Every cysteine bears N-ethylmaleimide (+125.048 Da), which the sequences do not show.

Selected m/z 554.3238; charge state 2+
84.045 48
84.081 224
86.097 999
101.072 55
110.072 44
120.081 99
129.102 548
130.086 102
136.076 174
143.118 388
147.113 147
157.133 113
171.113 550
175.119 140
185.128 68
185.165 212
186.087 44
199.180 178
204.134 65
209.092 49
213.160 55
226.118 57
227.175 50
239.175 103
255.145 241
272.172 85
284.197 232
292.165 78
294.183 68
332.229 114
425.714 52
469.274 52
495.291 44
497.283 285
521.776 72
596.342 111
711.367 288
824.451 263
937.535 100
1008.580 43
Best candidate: VAIIDTYKGK [0.99]
Mods: none
Elemental formula: C51H86N12O15
Calculated monoisotopic mass: 1106.6336 Da
Precursor error: -0.5 ppm
Matched intensity: 74%
Cleavages seen: 9 of 9
Observed mass: 1106.633 Da
Identified fragments:
86.10: imm. L/I
171.11: b2+
129.10: y1-H2O+
143.12: a2+
711.37: y6+
824.45: y7+
284.20: b3+
84.08: imm. K-NH3
199.18: int II-CO
136.08: imm. Y
147.11: y1+
332.23: y3+
157.13: int AI-CO
596.34: y5+
130.09: y1-NH3+
937.54: y8+
292.17: int YK
185.13: int AI
204.13: y2+
469.27: y8++
227.18: int II
495.29: y4+
1008.58: y9+

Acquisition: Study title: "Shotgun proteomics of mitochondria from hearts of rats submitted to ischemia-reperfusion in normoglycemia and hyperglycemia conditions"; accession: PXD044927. The biological material was derived from Rattus norvegicus. Recorded for this sample: material: cardiac mitochondria; treatment: ex vivo ischemia-reperfusion; medium: hyperglycemic Krebs-Henseleit buffer. The digesting enzyme was trypsin. The spectra were recorded on Q Exactive HF.